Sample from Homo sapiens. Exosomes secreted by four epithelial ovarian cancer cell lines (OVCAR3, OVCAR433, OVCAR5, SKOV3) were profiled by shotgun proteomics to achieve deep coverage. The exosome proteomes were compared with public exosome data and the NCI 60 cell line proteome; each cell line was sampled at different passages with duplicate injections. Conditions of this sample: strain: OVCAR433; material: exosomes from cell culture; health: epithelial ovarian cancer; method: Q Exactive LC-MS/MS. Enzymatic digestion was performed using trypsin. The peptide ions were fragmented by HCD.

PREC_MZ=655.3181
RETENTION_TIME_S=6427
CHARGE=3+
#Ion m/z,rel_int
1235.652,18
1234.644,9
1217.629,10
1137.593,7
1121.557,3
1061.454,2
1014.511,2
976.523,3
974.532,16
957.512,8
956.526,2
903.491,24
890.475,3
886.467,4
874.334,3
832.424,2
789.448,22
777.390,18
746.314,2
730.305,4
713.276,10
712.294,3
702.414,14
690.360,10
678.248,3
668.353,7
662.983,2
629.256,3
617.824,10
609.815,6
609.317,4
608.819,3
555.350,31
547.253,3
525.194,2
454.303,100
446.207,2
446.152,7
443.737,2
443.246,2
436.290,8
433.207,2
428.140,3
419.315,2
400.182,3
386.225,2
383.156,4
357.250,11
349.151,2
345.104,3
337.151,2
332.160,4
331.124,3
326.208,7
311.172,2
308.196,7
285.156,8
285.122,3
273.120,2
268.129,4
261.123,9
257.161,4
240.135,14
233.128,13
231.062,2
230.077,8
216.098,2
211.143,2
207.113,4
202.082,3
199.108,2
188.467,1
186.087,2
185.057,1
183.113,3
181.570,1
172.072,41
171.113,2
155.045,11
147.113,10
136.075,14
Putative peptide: GNIDN[+0.9840]NTPYANSFTPPIK
Match confidence: possible
Other candidates: GNIDNN[+0.9840]TPYANSFTPPIK [unlikely]
From protein: EGF-like repeat and discoidin I-like domain-containing protein 3 (EDIL3, O43854) | Residues: 273-290 | Observed mass: 1962.932 Da
Fragment ions for the first candidate: 147.113 (y1), 357.250 (y3), 454.303 (y4), 555.350 (y5), 702.414 (y6), 789.448 (y7), 903.491 (y8), 974.532 (y9), 1137.593 (y10), 1234.644 (y11), 617.824 (y11(2+)), 668.353 (y12(2+)), 172.072 (b2), 285.156 (b3), 400.182 (b4), 629.256 (b6), 730.305 (b7), 1061.454 (b10), 436.290 (y4-18), 386.225 (y7-18(2+)), 886.467 (y8-17), 443.246 (y8-18(2+)), 443.737 (y8-17(2+)), 956.526 (y9-18), 957.512 (y9-17), 1217.629 (y11-17), 608.819 (y11-18(2+)), 609.317 (y11-17(2+)), 155.045 (b2-17), 268.129 (b3-17), 383.156 (b4-17), 712.294 (b7-18), 713.276 (b7-17), 257.161 (a3), 171.113 (internal TP-28), 186.087 (internal AN), 199.108 (internal TP), 202.082 (internal NS), 211.143 (internal PI), 216.098 (internal NT), 230.077 (internal N[+0.9840]N), 231.062 (internal DN[+0.9840]), 233.128 (internal PY-28), 261.123 (internal PY), 273.120 (internal ANS), 308.196 (internal PPI), 331.124 (internal N[+0.9840]NT), 332.160 (internal PYA), 345.104 (internal DN[+0.9840]N), 349.151 (internal YAN), 433.207 (internal TPYA), 446.152 (internal DN[+0.9840]NT), 446.207 (internal PYAN), 136.075 (Y immonium)